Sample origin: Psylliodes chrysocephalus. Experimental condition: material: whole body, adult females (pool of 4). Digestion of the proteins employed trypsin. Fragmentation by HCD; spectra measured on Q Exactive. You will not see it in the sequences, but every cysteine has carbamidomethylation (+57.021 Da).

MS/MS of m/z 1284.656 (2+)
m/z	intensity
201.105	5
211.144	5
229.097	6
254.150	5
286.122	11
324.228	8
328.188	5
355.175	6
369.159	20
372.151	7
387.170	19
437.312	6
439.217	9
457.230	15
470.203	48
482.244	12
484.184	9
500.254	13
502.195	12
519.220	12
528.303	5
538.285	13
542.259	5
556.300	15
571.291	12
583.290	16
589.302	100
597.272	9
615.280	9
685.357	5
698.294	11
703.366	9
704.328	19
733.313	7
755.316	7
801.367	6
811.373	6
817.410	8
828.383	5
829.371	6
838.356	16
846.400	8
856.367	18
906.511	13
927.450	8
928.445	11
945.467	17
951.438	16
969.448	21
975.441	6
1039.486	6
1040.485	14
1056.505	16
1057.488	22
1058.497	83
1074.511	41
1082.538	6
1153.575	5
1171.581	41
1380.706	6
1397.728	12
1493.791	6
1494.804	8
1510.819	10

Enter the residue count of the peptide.
It has 23 residues.

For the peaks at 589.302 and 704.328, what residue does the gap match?
The observed gap, 115.026, agrees with the residue mass of aspartate (D), 115.027.

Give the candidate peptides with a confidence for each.
#1 EVLDVFNQEPIILPAWDPMGTLA (prob. 99%)

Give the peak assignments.
589.302 y6 | 704.328 y7 | 1058.497 y10 | 1494.804 y14 | 457.230 b4 | 556.300 b5 | 703.366 b6 | 817.410 b7 | 945.467 b8 | 1074.511 b9 | 1397.728 b12 | 1510.819 b13 | 571.291 y6-H2O | 1040.485 y10-H2O | 439.217 b4-H2O | 538.285 b5-H2O | 685.357 b6-H2O | 927.450 b8-H2O | 928.445 b8-NH3 | 1056.505 b9-H2O | 1057.488 b9-NH3 | 1380.706 b12-NH3 | 1493.791 b13-NH3 | 528.303 a5 | 211.144 int(PI) | 286.122 int(PMG) | 324.228 int(PII) | 328.188 int(VLD) | 355.175 int(PAW) | 372.151 int(NQE) | 387.170 int(PMGT) | 437.312 int(PIIL) | 470.203 int(PAWD) | 500.254 int(PMGTL) | 519.220 int(FNQE) | 698.294 int(PAWDPM)